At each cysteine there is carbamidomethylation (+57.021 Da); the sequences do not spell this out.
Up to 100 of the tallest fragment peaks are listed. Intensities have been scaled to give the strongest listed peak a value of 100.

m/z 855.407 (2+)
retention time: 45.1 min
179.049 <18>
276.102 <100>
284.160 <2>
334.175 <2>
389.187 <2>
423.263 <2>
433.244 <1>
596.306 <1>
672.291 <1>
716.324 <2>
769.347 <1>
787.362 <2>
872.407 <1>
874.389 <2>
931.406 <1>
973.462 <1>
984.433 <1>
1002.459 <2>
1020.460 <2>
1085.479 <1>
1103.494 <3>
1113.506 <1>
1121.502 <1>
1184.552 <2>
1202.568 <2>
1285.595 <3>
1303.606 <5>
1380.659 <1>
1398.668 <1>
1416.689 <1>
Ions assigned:
179.049 → y1
276.102 → y2
389.187 → y3
716.324 → b9-H2O
787.362 → b10-H2O
874.389 → b11-H2O
1020.460 → b12
1103.494 → b13-H2O
1121.502 → b13
1202.568 → b14-H2O
1303.606 → b15-H2O
1416.689 → b16-H2O
Best match: ATGTTGTGSASQTVTIPC (fairly high)
Chemical formula: C68H116N20O29S; Intensity explained: 84%; Bond coverage: 5 of 17; Source protein: Translation elongation factor IF5A C-terminal domain-containing protein (SMACR_01601, A0A8S8ZZ67); Residues: 20-37; Taxon: Sordaria macrospora; Cleavage: one end was not made by the enzyme

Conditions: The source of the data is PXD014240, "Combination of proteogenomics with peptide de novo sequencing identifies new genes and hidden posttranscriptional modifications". Organism: Sordaria macrospora. Sample conditions: strain: R19027 (wild type); genotype: wild type; genome: PRJNA391581; material: mycelium; time: 7 days; medium: BMM liquid medium; method: trypsin digestion, pH 8. The protein sample was treated with trypsin for digestion.